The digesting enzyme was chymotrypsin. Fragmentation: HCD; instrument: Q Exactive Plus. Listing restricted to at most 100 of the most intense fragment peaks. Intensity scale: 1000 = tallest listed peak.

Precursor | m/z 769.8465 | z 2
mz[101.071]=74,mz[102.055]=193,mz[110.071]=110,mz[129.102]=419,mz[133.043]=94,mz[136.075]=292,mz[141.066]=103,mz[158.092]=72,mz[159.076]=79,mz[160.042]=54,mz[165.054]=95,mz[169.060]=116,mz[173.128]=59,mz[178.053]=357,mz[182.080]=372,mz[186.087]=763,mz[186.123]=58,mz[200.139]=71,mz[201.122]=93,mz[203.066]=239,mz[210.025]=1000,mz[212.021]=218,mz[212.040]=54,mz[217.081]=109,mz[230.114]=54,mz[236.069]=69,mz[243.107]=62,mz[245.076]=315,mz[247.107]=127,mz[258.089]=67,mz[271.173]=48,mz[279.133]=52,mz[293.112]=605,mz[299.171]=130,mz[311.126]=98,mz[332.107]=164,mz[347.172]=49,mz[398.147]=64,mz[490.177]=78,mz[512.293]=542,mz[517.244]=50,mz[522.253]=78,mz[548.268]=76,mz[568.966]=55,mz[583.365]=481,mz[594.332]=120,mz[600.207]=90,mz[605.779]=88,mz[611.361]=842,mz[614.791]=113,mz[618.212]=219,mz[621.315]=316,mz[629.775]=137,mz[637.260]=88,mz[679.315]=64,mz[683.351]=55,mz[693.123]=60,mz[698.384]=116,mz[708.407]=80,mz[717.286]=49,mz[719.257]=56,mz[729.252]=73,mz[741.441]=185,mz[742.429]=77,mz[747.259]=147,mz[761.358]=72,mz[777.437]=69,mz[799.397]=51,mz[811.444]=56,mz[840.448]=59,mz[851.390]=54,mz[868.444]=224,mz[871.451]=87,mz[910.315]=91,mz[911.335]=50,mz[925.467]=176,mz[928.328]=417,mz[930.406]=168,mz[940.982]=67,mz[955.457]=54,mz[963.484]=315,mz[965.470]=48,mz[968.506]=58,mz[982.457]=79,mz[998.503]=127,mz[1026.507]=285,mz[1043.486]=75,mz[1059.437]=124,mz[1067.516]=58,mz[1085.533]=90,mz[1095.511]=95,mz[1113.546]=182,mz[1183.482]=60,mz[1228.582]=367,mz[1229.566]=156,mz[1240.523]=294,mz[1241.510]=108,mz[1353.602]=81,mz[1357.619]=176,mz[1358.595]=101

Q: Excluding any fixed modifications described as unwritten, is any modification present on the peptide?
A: Yes, modified as follows: carbamidomethylation on C8.

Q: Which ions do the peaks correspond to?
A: 182.08: y1 | 311.13: y2 | 928.33: y8 | 1183.48: y10 | 1240.52: y11 | 1353.60: y12 | 186.09: b2 | 299.17: b3 | 512.29: b5 | 611.36: b6 | 708.41: b7 | 868.44: b8 | 925.47: b9 | 1026.51: b10 | 1113.55: b11 | 1228.58: b12 | 614.79: b12^2+ | 1357.62: b13 | 679.32: b13^2+ | 293.11: y2-H2O | 910.32: y8-H2O | 169.06: b2-NH3 | 594.33: b6-NH3 | 548.27: b11-H2O^2+ | 605.78: b12-H2O^2+ | 158.09: a2 | 271.17: a3 | 583.37: a6 | 840.45: a8 | 141.07: internal GT-H2O | 159.08: internal GT | 203.07: internal SD | 217.08: internal DE-CO | 245.08: internal DE | 258.09: internal PC[+57.0215] | 332.11: internal SDE | 102.06: imm E | 133.04: imm C(cam) | 136.08: imm Y

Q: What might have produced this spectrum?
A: ANLGRVPC[+57.0215]GTSDEY [confident, 99%]

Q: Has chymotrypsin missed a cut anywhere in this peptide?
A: 1 altogether: after L3.